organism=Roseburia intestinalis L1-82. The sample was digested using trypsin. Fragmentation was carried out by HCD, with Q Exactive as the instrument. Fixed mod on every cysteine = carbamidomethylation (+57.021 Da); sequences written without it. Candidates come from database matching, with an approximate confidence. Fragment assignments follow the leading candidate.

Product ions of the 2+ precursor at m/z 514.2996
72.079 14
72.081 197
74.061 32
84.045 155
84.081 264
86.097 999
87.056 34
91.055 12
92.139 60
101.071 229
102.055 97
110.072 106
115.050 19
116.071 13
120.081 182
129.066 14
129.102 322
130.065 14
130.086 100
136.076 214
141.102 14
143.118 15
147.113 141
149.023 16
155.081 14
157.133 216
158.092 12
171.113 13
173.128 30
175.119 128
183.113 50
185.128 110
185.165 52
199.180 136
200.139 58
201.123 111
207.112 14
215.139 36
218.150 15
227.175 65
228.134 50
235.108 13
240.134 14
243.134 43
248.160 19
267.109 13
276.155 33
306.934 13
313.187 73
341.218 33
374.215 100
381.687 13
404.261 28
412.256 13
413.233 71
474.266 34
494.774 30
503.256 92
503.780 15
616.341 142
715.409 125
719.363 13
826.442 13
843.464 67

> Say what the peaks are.
175.119 (y1 +R), 374.215 (y4 +GAA), 503.256 (y5 +E), 616.341 (y6 +L), 715.409 (y7 +V), 843.464 (y8 +Q), 185.128 (b2 +AL), 313.187 (b3 +Q), 412.256 (b4 +V), 158.092 (y1-NH3), 826.442 (y8-NH3), 413.233 (y8-H2O 2+), 157.133 (a2), 129.066 (internal-GA), 200.139 (internal-QV-CO), 215.139 (internal-LE-CO), 228.134 (internal-QV), 243.134 (internal-LE), 341.218 (internal-LQV), 72.081 (immonium V), 84.045 (immonium E-H2O), 86.097 (immonium L/I), 101.071 (immonium Q), 102.055 (immonium E)

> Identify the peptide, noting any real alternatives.
ALQVLEGAAR
Conf.: 0.99